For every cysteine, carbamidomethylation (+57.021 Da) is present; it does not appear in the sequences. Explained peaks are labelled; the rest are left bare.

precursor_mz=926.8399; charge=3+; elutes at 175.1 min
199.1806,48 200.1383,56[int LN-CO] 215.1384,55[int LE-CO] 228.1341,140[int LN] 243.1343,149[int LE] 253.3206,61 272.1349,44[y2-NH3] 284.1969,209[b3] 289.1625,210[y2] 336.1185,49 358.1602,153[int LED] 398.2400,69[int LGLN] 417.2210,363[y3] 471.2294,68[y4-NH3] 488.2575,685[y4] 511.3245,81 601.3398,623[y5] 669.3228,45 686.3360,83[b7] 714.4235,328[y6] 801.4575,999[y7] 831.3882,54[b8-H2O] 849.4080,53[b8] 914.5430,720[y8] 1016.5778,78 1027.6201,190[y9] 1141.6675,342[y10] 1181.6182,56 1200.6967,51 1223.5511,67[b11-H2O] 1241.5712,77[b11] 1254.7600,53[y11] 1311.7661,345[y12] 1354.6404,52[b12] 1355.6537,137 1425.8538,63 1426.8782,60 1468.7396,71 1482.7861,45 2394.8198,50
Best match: GILEDSAYTYQLLGLNLLSLLAQNR
ID confidence: 0.99
PTMs: none; Bonds covered: 16 of 24; Protein: 26S proteasome non-ATPase regulatory subunit 8 (NEMVEDRAFT_v1g190193, A7SIL7); Position in protein: 98-122; Observed mass: 2777.498 Da; Residues the ladder does not order: G1-L3, E4-A7, T9-Q11, N24-R25

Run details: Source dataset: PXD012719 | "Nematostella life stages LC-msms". Species of origin: Nematostella vectensis. Digestion protease: trypsin. Precursors were fragmented using HCD; instrument: Q Exactive.